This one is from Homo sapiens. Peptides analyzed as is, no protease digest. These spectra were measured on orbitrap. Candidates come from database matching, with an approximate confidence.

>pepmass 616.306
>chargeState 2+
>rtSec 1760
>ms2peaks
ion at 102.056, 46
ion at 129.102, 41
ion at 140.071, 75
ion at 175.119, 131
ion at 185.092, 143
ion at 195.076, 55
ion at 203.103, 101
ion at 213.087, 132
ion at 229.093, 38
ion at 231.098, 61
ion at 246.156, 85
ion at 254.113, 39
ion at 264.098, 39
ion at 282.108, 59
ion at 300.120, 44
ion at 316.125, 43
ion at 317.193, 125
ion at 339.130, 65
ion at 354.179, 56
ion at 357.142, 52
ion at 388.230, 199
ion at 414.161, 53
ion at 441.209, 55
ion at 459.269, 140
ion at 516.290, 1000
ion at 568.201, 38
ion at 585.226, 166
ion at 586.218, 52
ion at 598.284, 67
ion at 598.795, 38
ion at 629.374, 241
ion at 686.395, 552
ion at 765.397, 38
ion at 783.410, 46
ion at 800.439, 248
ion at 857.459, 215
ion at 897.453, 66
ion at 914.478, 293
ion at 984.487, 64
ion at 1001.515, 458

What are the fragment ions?
  102.056 a1
  175.119 y1
  203.103 a2
  213.087 b2-H2O
  229.093 internal-GGN
  231.098 b2
  246.156 y2
  300.120 b3-H2O
  316.125 internal-SGGN
  317.193 y3
  357.142 b4-H2O
  388.230 y4
  414.161 b5-H2O
  459.269 y5
  516.290 y6
  585.226 b7-H2O
  629.374 y7
  686.395 y8
  783.410 y9-NH3
  800.439 y9
  857.459 y10
  897.453 y11-NH3
  914.478 y11
  984.487 y12-NH3
  1001.515 y12

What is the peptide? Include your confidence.
ETSGGNGLGAAAAR (confidence 99%)

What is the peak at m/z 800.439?
The peak at m/z 800.439 comes from y9, that is, the last 9 residues (NGLGAAAAR), charge 1+.

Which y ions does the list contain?
y1, y2, y3, y4, y5, y6, y7, y8, y9, y10, y11 and y12.

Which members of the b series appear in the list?
b2.